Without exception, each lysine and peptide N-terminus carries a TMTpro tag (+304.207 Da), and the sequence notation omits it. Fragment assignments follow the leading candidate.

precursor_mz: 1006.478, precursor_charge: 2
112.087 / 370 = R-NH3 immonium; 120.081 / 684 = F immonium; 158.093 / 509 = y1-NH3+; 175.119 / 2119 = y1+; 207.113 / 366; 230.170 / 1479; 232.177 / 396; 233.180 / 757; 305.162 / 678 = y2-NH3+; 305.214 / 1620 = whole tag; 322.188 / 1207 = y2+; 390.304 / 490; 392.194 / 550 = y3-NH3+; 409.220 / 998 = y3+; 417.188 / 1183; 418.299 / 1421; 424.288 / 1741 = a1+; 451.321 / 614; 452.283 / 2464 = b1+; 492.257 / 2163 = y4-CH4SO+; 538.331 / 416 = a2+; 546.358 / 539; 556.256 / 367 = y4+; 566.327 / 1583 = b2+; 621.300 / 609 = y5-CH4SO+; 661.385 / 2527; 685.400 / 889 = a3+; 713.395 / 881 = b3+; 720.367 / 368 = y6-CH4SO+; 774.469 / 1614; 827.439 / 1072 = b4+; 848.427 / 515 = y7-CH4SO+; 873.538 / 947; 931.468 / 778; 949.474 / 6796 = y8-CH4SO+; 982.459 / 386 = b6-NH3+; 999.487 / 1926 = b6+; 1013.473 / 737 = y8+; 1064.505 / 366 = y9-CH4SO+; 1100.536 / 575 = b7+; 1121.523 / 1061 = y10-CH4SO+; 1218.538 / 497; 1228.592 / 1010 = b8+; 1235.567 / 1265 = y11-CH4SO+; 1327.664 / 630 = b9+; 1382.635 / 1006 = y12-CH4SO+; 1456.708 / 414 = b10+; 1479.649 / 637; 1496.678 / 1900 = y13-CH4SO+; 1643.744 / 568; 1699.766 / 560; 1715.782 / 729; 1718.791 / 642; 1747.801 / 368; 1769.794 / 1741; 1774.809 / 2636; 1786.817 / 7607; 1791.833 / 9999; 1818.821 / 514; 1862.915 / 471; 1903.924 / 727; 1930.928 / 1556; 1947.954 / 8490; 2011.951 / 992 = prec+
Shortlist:
1) FNFNGDTQVEM(ox)SFR | firm, 99%
Modifications: oxidation on M11
Elemental formula: C82[13C]7H131N21[15N]2O28S
Share of listed intensity explained: 45%
Bond coverage: 12 of 13
From protein: Sorbin and SH3 domain-containing protein 1 (SORBS1, Q9BX66)
Position in protein: 876-889
Taxon: Homo sapiens
Neutral mass: 2010.941 Da
Residues whose order the peaks leave open: G5-D6

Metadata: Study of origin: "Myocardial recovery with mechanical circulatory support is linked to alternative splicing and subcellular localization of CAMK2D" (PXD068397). The sample originates from Homo sapiens. Digestion enzyme: trypsin. The instrument in this experiment was Q Exactive HF-X. Processing: isotope clusters collapsed and converted to charge 1; other peaks left as measured.